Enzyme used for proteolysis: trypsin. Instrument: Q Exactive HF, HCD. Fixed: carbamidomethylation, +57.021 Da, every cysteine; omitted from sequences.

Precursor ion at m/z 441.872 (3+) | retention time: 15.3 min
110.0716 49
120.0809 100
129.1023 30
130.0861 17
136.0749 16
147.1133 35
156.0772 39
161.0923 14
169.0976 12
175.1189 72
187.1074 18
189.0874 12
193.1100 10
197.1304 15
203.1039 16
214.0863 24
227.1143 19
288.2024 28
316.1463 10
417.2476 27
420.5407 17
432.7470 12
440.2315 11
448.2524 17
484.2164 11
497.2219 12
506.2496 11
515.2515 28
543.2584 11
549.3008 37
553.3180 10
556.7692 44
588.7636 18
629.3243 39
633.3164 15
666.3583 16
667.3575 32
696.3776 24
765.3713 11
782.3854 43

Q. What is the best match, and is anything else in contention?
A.
- FM[Oxidation]ERDPDELR (prob. 99%)

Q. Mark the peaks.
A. 175.12 y1, 288.20 y2, 417.25 y3, 629.32 y5, 515.25 y8(2+), 588.76 y9(2+), 506.25 y8-H2O(2+), 556.77 y9-CH4SO(2+), 420.54 parent-CH4SO(3+), 484.22 int. RDPD, 120.08 imm(F)

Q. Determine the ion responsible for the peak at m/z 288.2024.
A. m/z 288.2024 corresponds to y2, i.e. the last 2 residues (LR), charge 1+.

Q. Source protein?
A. Ubiquitin carboxyl-terminal hydrolase isozyme L3 (UCHL3, Q2TBG8), residues 212 to 221.

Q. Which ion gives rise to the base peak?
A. m/z 120.0809 is assigned as imm(F), that is, the immonium ion of phenylalanine.